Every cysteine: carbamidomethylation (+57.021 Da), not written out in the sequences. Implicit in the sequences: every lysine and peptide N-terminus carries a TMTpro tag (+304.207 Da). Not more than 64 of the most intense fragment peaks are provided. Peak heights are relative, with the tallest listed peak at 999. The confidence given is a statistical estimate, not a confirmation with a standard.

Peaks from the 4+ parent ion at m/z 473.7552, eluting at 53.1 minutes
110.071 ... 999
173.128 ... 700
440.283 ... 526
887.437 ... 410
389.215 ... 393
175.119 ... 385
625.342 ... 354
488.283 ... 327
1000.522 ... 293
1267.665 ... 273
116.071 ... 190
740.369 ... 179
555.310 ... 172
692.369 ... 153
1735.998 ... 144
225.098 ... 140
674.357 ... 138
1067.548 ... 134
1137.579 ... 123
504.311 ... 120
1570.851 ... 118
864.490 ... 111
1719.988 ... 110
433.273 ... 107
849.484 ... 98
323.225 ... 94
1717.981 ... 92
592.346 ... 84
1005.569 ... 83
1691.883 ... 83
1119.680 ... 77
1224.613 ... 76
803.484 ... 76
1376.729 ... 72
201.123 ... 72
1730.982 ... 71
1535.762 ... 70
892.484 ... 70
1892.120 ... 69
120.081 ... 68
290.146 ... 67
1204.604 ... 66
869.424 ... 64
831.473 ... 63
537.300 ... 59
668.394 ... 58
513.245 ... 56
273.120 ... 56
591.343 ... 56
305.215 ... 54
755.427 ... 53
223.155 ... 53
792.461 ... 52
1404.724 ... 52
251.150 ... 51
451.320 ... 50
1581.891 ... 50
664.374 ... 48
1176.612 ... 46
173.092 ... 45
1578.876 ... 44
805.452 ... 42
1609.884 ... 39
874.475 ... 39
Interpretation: TVYSHLFDHVVDR
Confidence in the match: 99%
Not ruled out: none found
Modifications: only the fixed ones | Theoretical neutral mass: 1890.9913 Da | Bonds covered: 10 of 12 | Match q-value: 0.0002 | Observed mass: 1890.992 Da
Peak annotations:
  110.071 Imm-H
  120.081 Imm-F
  175.119 y1
  223.155 internal HL-CO
  225.098 internal SH
  251.150 internal HL
  273.120 y2-NH3
  290.146 y2
  305.215 whole tag
  389.215 y3
  488.283 y4
  513.245 internal HLFD
  625.342 y5
  668.394 b3
  740.369 y6
  755.427 b4
  864.490 a5
  869.424 y7-H2O
  874.475 b5-H2O
  887.437 y7
  892.484 b5
  1000.522 y8
  1005.569 b6
  1137.579 y9
  1224.613 y10
  1267.665 b8
  1376.729 a9
  1404.724 b9

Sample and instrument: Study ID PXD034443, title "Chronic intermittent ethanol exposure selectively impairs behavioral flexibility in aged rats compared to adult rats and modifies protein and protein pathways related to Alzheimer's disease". The sample was sourced from Rattus norvegicus. Sample conditions: material: hippocampus; time: young adult (8 weeks old at start); tmt mix: ethanol gavage and water gavage rats; fraction: 6. Digestion enzyme: trypsin. Instrument: Q Exactive HF.